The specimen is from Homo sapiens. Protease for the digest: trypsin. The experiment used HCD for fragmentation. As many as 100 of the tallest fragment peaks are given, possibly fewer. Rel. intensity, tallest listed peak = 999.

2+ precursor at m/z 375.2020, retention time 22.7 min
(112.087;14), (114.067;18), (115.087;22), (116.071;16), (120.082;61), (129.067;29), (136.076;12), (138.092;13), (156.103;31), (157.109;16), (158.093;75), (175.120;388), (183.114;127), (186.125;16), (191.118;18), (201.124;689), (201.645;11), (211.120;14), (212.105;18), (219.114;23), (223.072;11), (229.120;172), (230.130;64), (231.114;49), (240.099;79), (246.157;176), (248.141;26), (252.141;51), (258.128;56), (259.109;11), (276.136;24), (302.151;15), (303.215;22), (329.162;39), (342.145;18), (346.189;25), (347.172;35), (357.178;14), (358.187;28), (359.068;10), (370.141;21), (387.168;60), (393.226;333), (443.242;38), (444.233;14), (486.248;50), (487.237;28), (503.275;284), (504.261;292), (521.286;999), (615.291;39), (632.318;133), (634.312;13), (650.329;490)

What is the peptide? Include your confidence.
1. VEQFAR - 0.98

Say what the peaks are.
112.087: R-NH3 immonium
120.082: F immonium
157.109: y1-H2O
158.093: y1-NH3
175.120: y1
191.118: internal-FA-CO
201.124: a2
219.114: internal-FA
229.120: b2
246.157: y2
248.141: internal-QF-CO
276.136: internal-QF
347.172: internal-QFA
357.178: b3
393.226: y3
503.275: y4-H2O
504.261: y4-NH3
521.286: y4
632.318: y5-H2O
650.329: y5

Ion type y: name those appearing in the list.
y1, y2, y3, y4 and y5.